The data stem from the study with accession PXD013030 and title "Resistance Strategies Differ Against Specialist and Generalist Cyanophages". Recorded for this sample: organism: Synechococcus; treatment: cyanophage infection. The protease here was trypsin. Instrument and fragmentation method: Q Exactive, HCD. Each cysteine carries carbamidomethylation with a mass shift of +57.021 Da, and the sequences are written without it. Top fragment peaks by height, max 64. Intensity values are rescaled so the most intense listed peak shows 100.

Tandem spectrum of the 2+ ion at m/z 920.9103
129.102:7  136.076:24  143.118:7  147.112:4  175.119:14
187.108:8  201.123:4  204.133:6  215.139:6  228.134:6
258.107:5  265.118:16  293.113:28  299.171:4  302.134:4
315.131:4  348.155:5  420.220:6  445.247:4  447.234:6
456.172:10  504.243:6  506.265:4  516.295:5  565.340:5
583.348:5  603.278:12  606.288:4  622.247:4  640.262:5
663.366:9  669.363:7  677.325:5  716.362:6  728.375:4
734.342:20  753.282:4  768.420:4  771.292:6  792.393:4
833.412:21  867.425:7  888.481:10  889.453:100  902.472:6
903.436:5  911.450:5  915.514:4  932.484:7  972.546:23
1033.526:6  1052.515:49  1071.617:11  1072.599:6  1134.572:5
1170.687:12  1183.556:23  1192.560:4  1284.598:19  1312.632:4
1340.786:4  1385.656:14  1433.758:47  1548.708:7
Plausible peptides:
#1 YEYTTMYPEFAAQAR, probability 0.99
Calculated monoisotopic mass: 1839.8138 Da; Bond coverage: 11 of 14
Peak labels:
129.102:7[unassigned]  136.076:24[Imm-Y]  143.118:7[unassigned]  147.112:4[unassigned]  175.119:14[y1]
187.108:8[unassigned]  201.123:4[unassigned]  204.133:6[unassigned]  215.139:6[unassigned]  228.134:6[unassigned]
258.107:5[unassigned]  265.118:16[a2]  293.113:28[b2]  299.171:4[unassigned]  302.134:4[unassigned]
315.131:4[unassigned]  348.155:5[internal-EFA]  420.220:6[unassigned]  445.247:4[y4]  447.234:6[unassigned]
456.172:10[b3]  504.243:6[unassigned]  506.265:4[unassigned]  516.295:5[y5]  565.340:5[unassigned]
583.348:5[unassigned]  603.278:12[unassigned]  606.288:4[unassigned]  622.247:4[unassigned]  640.262:5[b5-H2O]
663.366:9[y6]  669.363:7[unassigned]  677.325:5[unassigned]  716.362:6[unassigned]  728.375:4[unassigned]
734.342:20[unassigned]  753.282:4[unassigned]  768.420:4[unassigned]  771.292:6[b6-H2O]  792.393:4[y7]
833.412:21[unassigned]  867.425:7[unassigned]  888.481:10[unassigned]  889.453:100[y8]  902.472:6[unassigned]
903.436:5[unassigned]  911.450:5[unassigned]  915.514:4[unassigned]  932.484:7[unassigned]  972.546:23[unassigned]
1033.526:6[unassigned]  1052.515:49[y9]  1071.617:11[unassigned]  1072.599:6[unassigned]  1134.572:5[unassigned]
1170.687:12[unassigned]  1183.556:23[y10]  1192.560:4[unassigned]  1284.598:19[y11]  1312.632:4[unassigned]
1340.786:4[unassigned]  1385.656:14[y12]  1433.758:47[unassigned]  1548.708:7[y13]